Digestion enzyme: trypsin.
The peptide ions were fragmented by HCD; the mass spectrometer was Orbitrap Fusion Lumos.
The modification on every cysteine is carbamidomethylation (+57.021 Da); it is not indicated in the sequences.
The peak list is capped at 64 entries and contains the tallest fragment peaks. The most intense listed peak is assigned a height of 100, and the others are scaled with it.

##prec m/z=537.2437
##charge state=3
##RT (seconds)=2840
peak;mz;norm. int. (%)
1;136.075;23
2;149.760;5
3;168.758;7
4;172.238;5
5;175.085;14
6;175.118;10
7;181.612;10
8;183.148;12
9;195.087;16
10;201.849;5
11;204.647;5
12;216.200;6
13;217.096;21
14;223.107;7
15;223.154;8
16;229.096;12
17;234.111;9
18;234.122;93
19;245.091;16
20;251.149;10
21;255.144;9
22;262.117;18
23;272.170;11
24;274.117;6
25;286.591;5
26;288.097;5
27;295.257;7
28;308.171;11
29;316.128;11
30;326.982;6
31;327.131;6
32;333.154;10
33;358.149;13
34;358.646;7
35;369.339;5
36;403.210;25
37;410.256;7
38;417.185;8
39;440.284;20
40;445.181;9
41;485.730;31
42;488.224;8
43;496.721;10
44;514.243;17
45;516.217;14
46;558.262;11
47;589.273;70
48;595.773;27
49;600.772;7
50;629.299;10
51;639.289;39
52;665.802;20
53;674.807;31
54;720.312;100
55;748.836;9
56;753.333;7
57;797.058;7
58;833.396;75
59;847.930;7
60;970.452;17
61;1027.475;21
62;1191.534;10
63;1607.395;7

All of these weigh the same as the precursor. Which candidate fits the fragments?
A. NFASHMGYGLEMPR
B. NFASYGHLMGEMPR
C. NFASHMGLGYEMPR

Pick B, NFASYGHLMGEMPR. The matched b and y ions number 8 for A, 15 for B and 8 for C.

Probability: 99%
Annotated peaks:
| m/z | ion |
|---|---|
| 720.312 | y6 |
| 234.122 | a2 |
| 833.396 | y7 |
| 589.273 | y5 |
| 639.289 | y11^2 |
| 485.730 | y8^2 |
| 674.807 | y12^2 |
| 595.773 | y10^2 |
| 403.210 | y3 |
| 136.075 | imm. Y |
| 1027.475 | y9 |
| 665.802 | y12-H2O^2 |
| 262.117 | b2 |
| 970.452 | y8 |
| 514.243 | y9^2 |
| 245.091 | b2-NH3 |
| 195.087 | internal-GH |
| 358.149 | internal-YGH |
| 272.170 | y2 |
| 316.128 | b3-NH3 |
| 308.171 | internal-GHL |
| 333.154 | b3 |
| 175.118 | y1 |
| 251.149 | internal-HL |
| 255.144 | y2-NH3 |
| 445.181 | internal-SYGH |
| 223.154 | internal-HL-CO |